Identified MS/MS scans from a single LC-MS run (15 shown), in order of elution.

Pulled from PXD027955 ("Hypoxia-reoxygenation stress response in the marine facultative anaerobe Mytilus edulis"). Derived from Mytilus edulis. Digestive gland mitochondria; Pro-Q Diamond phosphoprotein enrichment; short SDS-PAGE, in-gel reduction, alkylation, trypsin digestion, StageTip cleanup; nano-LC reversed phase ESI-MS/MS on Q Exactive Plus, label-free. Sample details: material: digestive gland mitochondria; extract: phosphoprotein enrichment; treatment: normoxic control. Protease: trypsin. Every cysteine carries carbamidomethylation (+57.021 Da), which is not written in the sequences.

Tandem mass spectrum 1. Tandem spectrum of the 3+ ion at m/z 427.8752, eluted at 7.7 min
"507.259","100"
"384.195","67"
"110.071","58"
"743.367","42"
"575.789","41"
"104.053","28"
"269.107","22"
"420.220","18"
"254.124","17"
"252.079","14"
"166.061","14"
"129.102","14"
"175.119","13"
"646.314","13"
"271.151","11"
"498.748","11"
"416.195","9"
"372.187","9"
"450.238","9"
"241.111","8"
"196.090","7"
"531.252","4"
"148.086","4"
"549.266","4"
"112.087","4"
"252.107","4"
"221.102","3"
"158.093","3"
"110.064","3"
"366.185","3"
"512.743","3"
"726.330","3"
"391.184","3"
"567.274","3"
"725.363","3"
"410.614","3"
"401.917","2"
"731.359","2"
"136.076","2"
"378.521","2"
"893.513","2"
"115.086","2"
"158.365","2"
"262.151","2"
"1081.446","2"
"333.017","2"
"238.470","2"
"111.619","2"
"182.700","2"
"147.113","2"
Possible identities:
  MHNRPPEGTSR: 99%
Mods: none
Formula: C51H84N20O17S
Mass error: -0.5 ppm
Measured neutral mass: 1280.604 Da
Peak identities: 175.119 [y1], 262.151 [y2], 420.220 [y4], 549.266 [y5], 646.314 [y6], 743.367 [y7], 372.187 [y7²⁺], 450.238 [y8²⁺], 507.259 [y9²⁺], 575.789 [y10²⁺], 384.195 [y10³⁺], 269.107 [b2], 158.093 [y1-NH3], 531.252 [y5-H2O], 725.363 [y7-H2O], 498.748 [y9-NH3²⁺], 567.274 [y10-NH3²⁺], 241.111 [a2], 252.107 [internal HN], 271.151 [internal NR], 104.053 [Imm-M], 110.071 [Imm-H], 112.087 [Imm-R-NH3]

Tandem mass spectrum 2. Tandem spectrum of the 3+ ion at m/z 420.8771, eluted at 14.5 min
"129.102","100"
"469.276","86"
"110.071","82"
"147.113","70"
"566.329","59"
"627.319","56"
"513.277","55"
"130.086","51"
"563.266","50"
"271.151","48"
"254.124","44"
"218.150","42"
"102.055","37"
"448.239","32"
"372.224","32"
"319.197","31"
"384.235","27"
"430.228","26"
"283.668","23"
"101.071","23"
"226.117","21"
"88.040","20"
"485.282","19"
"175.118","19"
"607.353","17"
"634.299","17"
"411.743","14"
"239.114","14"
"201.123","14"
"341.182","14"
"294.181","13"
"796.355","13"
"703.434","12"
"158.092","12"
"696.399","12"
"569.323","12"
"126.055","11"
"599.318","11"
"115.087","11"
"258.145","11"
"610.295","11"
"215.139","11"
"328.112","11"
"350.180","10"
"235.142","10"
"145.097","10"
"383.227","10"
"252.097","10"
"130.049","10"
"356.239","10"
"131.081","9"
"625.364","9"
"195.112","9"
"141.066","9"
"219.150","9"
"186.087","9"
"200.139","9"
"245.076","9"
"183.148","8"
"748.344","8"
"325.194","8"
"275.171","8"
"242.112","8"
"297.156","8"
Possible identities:
  NRLENADETAK: 99%
Mods: none
Formula: C50H85N17O21
Mass error: -0.9 ppm
Measured neutral mass: 1259.609 Da
Peak identities: 147.113 [y1], 218.150 [y2], 319.197 [y3], 448.239 [y4], 563.266 [y5], 634.299 [y6], 748.344 [y7], 271.151 [b2], 384.235 [b3], 513.277 [b4], 627.319 [b5], 129.102 [y1-H2O], 130.086 [y1-NH3], 200.139 [y2-H2O], 201.123 [y2-NH3], 430.228 [y4-H2O], 254.124 [b2-NH3], 610.295 [b5-NH3], 796.355 [b7-NH3], 356.239 [a3], 485.282 [a4], 158.092 [internal NA-CO], 186.087 [internal NA], 245.076 [internal DE], 88.040 [Imm-D], 102.055 [Imm-E]

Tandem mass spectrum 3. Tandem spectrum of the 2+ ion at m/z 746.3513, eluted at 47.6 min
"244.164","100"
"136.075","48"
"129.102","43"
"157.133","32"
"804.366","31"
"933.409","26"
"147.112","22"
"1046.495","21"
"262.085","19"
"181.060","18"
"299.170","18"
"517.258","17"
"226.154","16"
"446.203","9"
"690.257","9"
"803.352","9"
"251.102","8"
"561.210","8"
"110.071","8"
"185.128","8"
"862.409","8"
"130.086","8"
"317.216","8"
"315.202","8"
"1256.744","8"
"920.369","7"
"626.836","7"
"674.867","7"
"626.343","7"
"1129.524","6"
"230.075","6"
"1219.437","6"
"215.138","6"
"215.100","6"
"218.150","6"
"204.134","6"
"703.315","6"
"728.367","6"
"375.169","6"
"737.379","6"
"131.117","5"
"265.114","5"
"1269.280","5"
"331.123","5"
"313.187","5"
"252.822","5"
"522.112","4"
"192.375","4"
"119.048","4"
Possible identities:
  AINM(ox)LETGETGDPK: 99%
Mods: oxidation on M4
Formula: C61H102N16O25S
Mass error: -2.8 ppm
Measured neutral mass: 1490.688 Da
Peak identities: 147.112 [y1], 244.164 [y2], 517.258 [y5], 703.315 [y7], 804.366 [y8], 933.409 [y9], 1046.495 [y10], 185.128 [b2], 299.170 [b3], 446.203 [b4], 129.102 [y1-H2O], 130.086 [y1-NH3], 226.154 [y2-H2O], 1129.524 [y11-CH4SO], 157.133 [a2], 262.085 [internal NM(ox)], 375.169 [internal INM(ox)]

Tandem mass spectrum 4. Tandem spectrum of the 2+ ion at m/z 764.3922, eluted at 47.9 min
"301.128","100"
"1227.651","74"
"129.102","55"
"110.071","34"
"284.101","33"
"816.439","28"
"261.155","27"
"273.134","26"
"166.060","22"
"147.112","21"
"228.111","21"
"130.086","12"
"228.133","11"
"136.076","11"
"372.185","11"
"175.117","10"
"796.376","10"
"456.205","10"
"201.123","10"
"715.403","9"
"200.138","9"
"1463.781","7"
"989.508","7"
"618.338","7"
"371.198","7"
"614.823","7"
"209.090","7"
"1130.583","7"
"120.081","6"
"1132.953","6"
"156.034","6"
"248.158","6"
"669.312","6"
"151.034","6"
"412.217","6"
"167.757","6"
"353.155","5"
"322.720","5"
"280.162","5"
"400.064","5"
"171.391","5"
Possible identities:
  YHPTVNPTADAITK: 90%
Mods: none
Formula: C68H106N18O22
Mass error: -2.0 ppm
Measured neutral mass: 1526.770 Da
Peak identities: 147.112 [y1], 248.158 [y2], 618.338 [y6], 816.439 [y8], 1130.583 [y11], 1227.651 [y12], 301.128 [b2], 129.102 [y1-H2O], 130.086 [y1-NH3], 273.134 [a2], 201.123 [internal TV], 412.217 [internal PTVN], 456.205 [internal PTADA], 110.071 [Imm-H], 136.076 [Imm-Y]

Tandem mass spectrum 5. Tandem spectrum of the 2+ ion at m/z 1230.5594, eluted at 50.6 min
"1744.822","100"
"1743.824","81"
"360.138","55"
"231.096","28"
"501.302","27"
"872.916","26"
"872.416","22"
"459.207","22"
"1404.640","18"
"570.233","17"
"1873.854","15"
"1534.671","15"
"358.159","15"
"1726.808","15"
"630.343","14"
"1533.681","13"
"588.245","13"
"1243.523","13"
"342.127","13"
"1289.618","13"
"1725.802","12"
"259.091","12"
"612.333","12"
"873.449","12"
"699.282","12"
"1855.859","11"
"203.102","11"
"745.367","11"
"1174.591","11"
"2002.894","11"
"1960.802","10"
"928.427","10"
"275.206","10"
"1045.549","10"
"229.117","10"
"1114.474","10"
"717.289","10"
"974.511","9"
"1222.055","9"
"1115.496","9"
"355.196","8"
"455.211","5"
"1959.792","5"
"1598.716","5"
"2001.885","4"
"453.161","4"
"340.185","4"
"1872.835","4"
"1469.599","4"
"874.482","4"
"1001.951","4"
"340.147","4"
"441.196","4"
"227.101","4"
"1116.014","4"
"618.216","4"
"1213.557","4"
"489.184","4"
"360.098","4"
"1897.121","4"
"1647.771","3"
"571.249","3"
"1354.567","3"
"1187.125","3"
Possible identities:
  TEEVEEPIEDDEATKDEPEKK: 99%
Mods: none
Formula: C102H162N24O46
Mass error: -1.3 ppm
Measured neutral mass: 2459.104 Da
Peak identities: 275.206 [y2], 501.302 [y4], 630.343 [y5], 745.367 [y6], 974.511 [y8], 1045.549 [y9], 1174.591 [y10], 1289.618 [y11], 1404.640 [y12], 1533.681 [y13], 1743.824 [y15], 872.416 [y15²⁺], 2001.885 [y17], 1115.496 [y19²⁺], 231.096 [b2], 360.138 [b3], 459.207 [b4], 588.245 [b5], 717.289 [b6], 1959.792 [b17], 612.333 [y5-H2O], 1725.802 [y15-H2O], 1726.808 [y15-NH3], 928.427 [y16-NH3²⁺], 342.127 [b3-H2O], 441.196 [b4-H2O], 570.233 [b5-H2O], 699.282 [b6-H2O], 203.102 [a2], 1222.055 [precursor-NH3²⁺], 227.101 [internal EP], 229.117 [internal EV], 259.091 [internal EE], 340.147 [internal EEV-H2O], 340.185 [internal EPI], 355.196 [internal PEK], 358.159 [internal EEV], 455.211 [internal VEEP], 872.916 [y15²⁺ 13C], 1534.671 [y13 13C], 1744.822 [y15 13C], 1960.802 [b17 13C], 2002.894 [y17 13C]

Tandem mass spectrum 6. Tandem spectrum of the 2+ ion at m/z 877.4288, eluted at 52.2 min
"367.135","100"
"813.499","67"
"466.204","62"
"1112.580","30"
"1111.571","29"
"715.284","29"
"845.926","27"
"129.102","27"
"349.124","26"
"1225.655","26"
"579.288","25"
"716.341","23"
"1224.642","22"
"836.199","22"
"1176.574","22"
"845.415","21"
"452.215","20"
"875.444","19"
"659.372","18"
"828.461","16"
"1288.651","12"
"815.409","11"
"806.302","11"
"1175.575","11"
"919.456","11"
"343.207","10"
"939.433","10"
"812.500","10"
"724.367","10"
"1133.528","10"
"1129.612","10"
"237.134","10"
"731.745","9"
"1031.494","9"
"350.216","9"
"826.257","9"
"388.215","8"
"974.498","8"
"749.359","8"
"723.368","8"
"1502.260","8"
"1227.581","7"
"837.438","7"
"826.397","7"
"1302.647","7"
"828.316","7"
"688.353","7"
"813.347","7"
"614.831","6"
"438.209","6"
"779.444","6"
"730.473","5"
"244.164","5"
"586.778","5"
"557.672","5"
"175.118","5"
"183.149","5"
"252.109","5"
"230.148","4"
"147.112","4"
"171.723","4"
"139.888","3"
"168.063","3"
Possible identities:
  DNHVLHVTDTGIGM(ox)TK: 99%
Mods: oxidation on M14
Formula: C73H120N22O26S
Mass error: -2.0 ppm
Measured neutral mass: 1752.843 Da
Peak identities: 147.112 [y1], 452.215 [y4], 723.368 [y7], 939.433 [y9], 1175.575 [y11], 1288.651 [y12], 367.135 [b3], 466.204 [b4], 579.288 [b5], 716.341 [b6], 815.409 [b7], 1031.494 [b9], 1302.647 [b12], 129.102 [y1-H2O], 230.148 [y2-H2O], 388.215 [y4-CH4SO], 659.372 [y7-CH4SO], 875.444 [y9-CH4SO], 1111.571 [y11-CH4SO], 349.124 [b3-H2O], 586.778 [b11-NH3²⁺], 438.209 [a4], 688.353 [a6], 350.216 [internal HVL], 1112.580 [y11-CH4SO 13C]

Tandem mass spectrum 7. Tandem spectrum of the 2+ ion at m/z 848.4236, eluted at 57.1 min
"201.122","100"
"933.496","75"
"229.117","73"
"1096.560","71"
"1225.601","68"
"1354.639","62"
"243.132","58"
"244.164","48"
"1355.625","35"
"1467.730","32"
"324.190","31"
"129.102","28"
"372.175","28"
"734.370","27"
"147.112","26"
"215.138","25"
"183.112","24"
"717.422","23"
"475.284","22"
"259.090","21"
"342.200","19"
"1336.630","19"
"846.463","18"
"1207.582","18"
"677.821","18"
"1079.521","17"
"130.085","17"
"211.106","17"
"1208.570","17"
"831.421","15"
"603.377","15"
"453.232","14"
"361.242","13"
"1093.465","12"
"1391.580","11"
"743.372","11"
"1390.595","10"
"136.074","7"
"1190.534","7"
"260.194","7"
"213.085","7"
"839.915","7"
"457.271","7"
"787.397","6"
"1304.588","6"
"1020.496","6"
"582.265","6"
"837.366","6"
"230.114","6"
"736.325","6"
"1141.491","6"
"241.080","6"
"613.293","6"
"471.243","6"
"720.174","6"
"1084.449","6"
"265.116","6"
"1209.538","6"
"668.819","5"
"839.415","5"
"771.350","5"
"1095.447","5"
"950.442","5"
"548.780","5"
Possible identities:
  EVLEEYSENKNTLK: 99%
Mods: none
Formula: C73H118N18O28
Mass error: -2.1 ppm
Measured neutral mass: 1694.833 Da
Peak identities: 147.112 [y1], 260.194 [y2], 361.242 [y3], 475.284 [y4], 603.377 [y5], 717.422 [y6], 846.463 [y7], 933.496 [y8], 1096.560 [y9], 548.780 [y9²⁺], 1225.601 [y10], 1354.639 [y11], 677.821 [y11²⁺], 1467.730 [y12], 734.370 [y12²⁺], 229.117 [b2], 342.200 [b3], 471.243 [b4], 1093.465 [b9], 129.102 [y1-H2O], 130.085 [y1-NH3], 457.271 [y4-H2O], 1079.521 [y9-NH3], 1207.582 [y10-H2O], 1208.570 [y10-NH3], 1336.630 [y11-H2O], 668.819 [y11-H2O²⁺], 211.106 [b2-H2O], 324.190 [b3-H2O], 453.232 [b4-H2O], 201.122 [a2], 839.415 [precursor-H2O²⁺], 839.915 [precursor-NH3²⁺], 215.138 [internal TL], 241.080 [internal EE-H2O], 243.132 [internal LE], 259.090 [internal EE], 372.175 [internal LEE], 136.074 [Imm-Y]

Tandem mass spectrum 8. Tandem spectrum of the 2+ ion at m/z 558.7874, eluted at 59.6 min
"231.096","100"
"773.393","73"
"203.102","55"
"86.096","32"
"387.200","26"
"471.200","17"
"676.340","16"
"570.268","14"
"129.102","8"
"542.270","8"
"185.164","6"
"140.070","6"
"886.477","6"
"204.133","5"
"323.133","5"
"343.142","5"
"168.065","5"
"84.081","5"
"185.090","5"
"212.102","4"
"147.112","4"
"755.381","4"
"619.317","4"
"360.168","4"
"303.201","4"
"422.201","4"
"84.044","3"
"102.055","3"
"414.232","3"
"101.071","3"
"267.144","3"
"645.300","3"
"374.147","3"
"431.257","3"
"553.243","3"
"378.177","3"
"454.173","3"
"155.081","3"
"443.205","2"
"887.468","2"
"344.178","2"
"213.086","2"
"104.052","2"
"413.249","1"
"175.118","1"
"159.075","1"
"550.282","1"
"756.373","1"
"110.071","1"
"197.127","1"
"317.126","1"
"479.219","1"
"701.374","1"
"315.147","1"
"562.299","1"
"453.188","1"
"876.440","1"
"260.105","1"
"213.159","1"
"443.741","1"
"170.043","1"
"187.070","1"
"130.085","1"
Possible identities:
  TEIPGGMQVGK: 99%
Mods: none
Formula: C47H81N13O16S
Mass error: -3.8 ppm
Measured neutral mass: 1115.560 Da
Peak identities: 147.112 [y1], 204.133 [y2], 303.201 [y3], 431.257 [y4], 562.299 [y5], 619.317 [y6], 676.340 [y7], 773.393 [y8], 387.200 [y8²⁺], 886.477 [y9], 443.741 [y9²⁺], 231.096 [b2], 344.178 [b3], 129.102 [y1-H2O], 130.085 [y1-NH3], 413.249 [y4-H2O], 414.232 [y4-NH3], 756.373 [y8-NH3], 213.086 [b2-H2O], 203.102 [a2], 155.081 [internal PG], 212.102 [internal PGG], 260.105 [internal MQ], 317.126 [internal GMQ], 343.142 [internal PGGM], 374.147 [internal GGMQ], 471.200 [internal PGGMQ], 570.268 [internal PGGMQV], 84.044 [Imm-E-H2O], 84.081 [Imm-K-NH3], 86.096 [Imm-L/I], 101.071 [Imm-Q], 102.055 [Imm-E], 104.052 [Imm-M]

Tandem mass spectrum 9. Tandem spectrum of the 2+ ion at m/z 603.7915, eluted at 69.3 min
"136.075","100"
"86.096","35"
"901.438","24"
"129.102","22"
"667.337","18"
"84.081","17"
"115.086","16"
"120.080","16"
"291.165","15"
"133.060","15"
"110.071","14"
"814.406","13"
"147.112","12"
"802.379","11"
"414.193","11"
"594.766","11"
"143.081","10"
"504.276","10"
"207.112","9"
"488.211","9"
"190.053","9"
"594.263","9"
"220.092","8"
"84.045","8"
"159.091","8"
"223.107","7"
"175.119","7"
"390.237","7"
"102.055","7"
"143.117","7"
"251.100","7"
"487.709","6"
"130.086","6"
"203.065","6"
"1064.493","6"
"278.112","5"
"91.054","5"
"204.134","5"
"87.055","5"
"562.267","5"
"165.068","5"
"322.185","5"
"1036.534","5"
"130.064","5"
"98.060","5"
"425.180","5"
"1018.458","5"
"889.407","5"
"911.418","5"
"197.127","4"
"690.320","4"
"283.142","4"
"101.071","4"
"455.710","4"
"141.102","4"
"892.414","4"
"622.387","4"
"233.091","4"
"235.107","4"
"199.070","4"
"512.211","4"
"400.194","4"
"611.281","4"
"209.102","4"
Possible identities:
  AAYSFYNVSGK: 99%
Mods: none
Formula: C56H79N13O17
Mass error: -2.7 ppm
Measured neutral mass: 1205.568 Da
Peak identities: 147.112 [y1], 204.134 [y2], 291.165 [y3], 390.237 [y4], 504.276 [y5], 667.337 [y6], 814.406 [y7], 901.438 [y8], 1064.493 [y9], 143.081 [b2], 129.102 [y1-H2O], 130.086 [y1-NH3], 115.086 [a2], 207.112 [internal AY-CO], 223.107 [internal YS-CO], 233.091 [internal YS-H2O], 235.107 [internal AY], 251.100 [internal YS], 278.112 [internal YN], 425.180 [internal FYN], 512.211 [internal SFYN], 84.081 [Imm-K-NH3], 87.055 [Imm-N], 120.080 [Imm-F], 136.075 [Imm-Y]

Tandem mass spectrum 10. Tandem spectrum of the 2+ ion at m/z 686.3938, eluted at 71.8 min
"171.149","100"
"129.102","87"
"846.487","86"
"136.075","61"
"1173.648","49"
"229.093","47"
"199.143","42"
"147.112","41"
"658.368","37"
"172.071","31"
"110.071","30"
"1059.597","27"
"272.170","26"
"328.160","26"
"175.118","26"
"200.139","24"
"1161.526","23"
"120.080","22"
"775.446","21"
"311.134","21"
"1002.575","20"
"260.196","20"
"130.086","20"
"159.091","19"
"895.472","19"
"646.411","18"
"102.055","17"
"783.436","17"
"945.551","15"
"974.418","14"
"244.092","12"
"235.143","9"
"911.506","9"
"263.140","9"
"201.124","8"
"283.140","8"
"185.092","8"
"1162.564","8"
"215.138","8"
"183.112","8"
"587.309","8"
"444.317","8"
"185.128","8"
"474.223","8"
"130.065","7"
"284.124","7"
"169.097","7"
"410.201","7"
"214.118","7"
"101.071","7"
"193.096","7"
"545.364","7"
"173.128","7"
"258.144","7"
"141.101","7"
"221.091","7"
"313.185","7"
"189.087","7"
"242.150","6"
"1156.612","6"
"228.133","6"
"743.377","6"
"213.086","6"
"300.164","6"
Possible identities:
  VVNGGVAETTALLK: 99%
Mods: none
Formula: C60H106N16O20
Mass error: -2.8 ppm
Measured neutral mass: 1370.773 Da
Peak identities: 147.112 [y1], 260.196 [y2], 444.317 [y4], 545.364 [y5], 646.411 [y6], 775.446 [y7], 846.487 [y8], 945.551 [y9], 1002.575 [y10], 1059.597 [y11], 1173.648 [y12], 199.143 [b2], 313.185 [b3], 129.102 [y1-H2O], 130.086 [y1-NH3], 1156.612 [y12-NH3], 410.201 [b5-NH3], 171.149 [a2], 214.118 [internal GGV], 228.133 [internal GVA], 229.093 [internal NGG], 328.160 [internal VNGG], 102.055 [Imm-E]

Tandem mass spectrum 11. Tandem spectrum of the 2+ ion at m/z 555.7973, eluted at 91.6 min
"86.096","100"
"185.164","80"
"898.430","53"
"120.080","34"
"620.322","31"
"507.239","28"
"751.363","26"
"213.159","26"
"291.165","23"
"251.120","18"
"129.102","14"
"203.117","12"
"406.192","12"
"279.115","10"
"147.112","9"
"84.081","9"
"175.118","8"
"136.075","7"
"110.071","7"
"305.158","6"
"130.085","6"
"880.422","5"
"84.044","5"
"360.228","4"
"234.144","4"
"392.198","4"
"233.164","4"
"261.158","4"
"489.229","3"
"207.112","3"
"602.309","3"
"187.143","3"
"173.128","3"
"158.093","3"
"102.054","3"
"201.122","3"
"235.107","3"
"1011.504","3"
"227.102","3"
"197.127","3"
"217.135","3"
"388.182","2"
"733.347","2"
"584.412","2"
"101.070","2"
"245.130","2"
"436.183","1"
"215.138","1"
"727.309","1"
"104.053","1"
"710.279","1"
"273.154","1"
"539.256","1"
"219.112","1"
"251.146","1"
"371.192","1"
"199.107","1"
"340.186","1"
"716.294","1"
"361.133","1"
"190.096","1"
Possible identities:
  VIFMLTDGSK: 99%
Mods: none
Formula: C50H83N11O15S
Mass error: +0.9 ppm
Measured neutral mass: 1109.580 Da
Peak identities: 147.112 [y1], 234.144 [y2], 291.165 [y3], 406.192 [y4], 507.239 [y5], 620.322 [y6], 751.363 [y7], 898.430 [y8], 213.159 [b2], 360.228 [b3], 129.102 [y1-H2O], 130.085 [y1-NH3], 273.154 [y3-H2O], 388.182 [y4-H2O], 489.229 [y5-H2O], 602.309 [y6-H2O], 733.347 [y7-H2O], 880.422 [y8-H2O], 185.164 [a2], 187.143 [internal LT-CO], 197.127 [internal LT-H2O], 215.138 [internal LT], 217.135 [internal ML-CO], 233.164 [internal IF-CO], 245.130 [internal ML], 251.120 [internal FM-CO], 261.158 [internal IF], 279.115 [internal FM], 361.133 [internal TDGS], 392.198 [internal IFM], 84.081 [Imm-K-NH3], 86.096 [Imm-L/I], 104.053 [Imm-M], 120.080 [Imm-F]

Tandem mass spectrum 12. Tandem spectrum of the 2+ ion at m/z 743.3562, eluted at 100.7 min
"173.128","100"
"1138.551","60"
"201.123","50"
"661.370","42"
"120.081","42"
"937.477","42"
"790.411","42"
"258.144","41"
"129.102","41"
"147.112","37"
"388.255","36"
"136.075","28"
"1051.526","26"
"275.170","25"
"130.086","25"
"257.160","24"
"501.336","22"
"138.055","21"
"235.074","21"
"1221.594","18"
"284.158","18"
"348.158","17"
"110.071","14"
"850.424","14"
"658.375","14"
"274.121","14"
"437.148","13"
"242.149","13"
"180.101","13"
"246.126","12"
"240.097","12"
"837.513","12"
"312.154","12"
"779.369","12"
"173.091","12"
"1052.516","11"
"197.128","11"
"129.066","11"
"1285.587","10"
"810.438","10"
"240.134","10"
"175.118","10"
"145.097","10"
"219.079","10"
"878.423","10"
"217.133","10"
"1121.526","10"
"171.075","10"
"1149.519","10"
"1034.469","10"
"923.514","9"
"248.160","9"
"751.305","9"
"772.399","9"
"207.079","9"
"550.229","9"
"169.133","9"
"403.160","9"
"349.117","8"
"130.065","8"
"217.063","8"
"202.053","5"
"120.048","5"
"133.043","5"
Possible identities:
  SLM(ox)SNFECLLQK: 99%
Mods: oxidation on M3
Formula: C63H104N16O21S2
Mass error: -1.7 ppm
Measured neutral mass: 1484.698 Da
Peak identities: 147.112 [y1], 275.170 [y2], 388.255 [y3], 501.336 [y4], 661.370 [y5], 790.411 [y6], 937.477 [y7], 1051.526 [y8], 1138.551 [y9], 1285.587 [y10], 201.123 [b2], 348.158 [b3], 129.102 [y1-H2O], 130.086 [y1-NH3], 257.160 [y2-H2O], 258.144 [y2-NH3], 772.399 [y6-H2O], 1121.526 [y9-NH3], 1221.594 [y10-CH4SO], 284.158 [b3-CH4SO], 173.128 [a2], 207.079 [internal M(ox)S-CO], 217.063 [internal M(ox)S-H2O], 235.074 [internal M(ox)S], 242.149 [internal LQ], 246.126 [internal CL-CO], 274.121 [internal CL], 349.117 [internal M(ox)SN], 403.160 [internal ECL], 437.148 [internal FEC], 550.229 [internal FECL], 120.081 [Imm-F], 133.043 [Imm-C(cam)]

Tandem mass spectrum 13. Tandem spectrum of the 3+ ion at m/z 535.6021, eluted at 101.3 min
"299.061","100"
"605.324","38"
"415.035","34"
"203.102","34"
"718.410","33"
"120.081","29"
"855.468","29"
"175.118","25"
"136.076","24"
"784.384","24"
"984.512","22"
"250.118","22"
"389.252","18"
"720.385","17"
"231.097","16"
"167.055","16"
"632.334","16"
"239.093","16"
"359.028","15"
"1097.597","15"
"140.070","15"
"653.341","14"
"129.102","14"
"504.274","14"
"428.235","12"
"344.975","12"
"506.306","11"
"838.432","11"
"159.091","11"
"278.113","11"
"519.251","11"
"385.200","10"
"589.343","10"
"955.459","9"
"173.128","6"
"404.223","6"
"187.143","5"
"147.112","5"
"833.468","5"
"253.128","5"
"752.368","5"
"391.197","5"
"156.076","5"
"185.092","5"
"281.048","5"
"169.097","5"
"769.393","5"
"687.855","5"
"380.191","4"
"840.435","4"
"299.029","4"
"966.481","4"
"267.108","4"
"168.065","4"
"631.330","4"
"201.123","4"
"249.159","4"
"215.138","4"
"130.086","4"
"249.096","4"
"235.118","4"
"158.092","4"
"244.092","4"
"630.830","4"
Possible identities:
  TENYLEHLTDITR: 99%
Mods: none
Formula: C69H109N19O25
Mass error: +0.2 ppm
Measured neutral mass: 1603.784 Da
Peak identities: 175.118 [y1], 389.252 [y3], 504.274 [y4], 605.324 [y5], 718.410 [y6], 855.468 [y7], 428.235 [y7²⁺], 984.512 [y8], 1097.597 [y9], 630.830 [y10²⁺], 687.855 [y11²⁺], 752.368 [y12²⁺], 231.097 [b2], 158.092 [y1-NH3], 838.432 [y7-NH3], 203.102 [a2], 380.191 [internal LEH], 391.197 [internal NYL], 136.076 [Imm-Y], 631.330 [y10²⁺ 13C]

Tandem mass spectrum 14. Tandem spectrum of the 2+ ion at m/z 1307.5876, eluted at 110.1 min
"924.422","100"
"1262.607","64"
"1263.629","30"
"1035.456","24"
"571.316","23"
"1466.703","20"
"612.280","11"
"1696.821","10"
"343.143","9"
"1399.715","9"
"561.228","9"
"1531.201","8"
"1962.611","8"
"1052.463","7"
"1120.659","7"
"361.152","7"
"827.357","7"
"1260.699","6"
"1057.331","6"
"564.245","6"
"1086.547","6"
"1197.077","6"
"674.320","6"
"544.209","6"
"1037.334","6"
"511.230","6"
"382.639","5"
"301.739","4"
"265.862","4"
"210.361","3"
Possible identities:
  CTVAELESEEGFPIQPSQTGFCK: 90%
Mods: only the fixed ones
Formula: C112H172N28O40S2
Mass error: -4.6 ppm
Measured neutral mass: 2613.161 Da
Peak identities: 511.230 [y4], 612.280 [y5], 827.357 [y7], 924.422 [y8], 1052.463 [y9], 1262.607 [y11], 1466.703 [y13], 361.152 [b3], 561.228 [b5], 674.320 [b6], 1035.456 [y9-NH3], 343.143 [b3-H2O]

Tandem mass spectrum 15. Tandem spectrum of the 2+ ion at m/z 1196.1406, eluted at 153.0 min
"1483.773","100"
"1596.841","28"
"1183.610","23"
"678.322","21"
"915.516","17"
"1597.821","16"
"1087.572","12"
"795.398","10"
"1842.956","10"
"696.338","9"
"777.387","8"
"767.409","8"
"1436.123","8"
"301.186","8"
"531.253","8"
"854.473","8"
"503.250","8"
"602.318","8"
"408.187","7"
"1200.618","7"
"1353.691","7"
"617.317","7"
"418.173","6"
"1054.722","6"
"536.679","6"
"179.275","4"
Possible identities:
  SGAGYLFVLPWLGDSLLVSDGPK: 90%
Mods: none
Formula: C113H171N25O32
Mass error: +6.0 ppm
Measured neutral mass: 2390.267 Da
Peak identities: 301.186 [y3], 503.250 [y5], 602.318 [y6], 915.516 [y9], 1087.572 [y11], 1483.773 [y14], 1596.841 [y15], 696.338 [b7], 795.398 [b8], 1183.610 [y12-NH3], 418.173 [b5-H2O], 531.253 [b6-H2O], 678.322 [b7-H2O], 777.387 [b8-H2O], 767.409 [a8]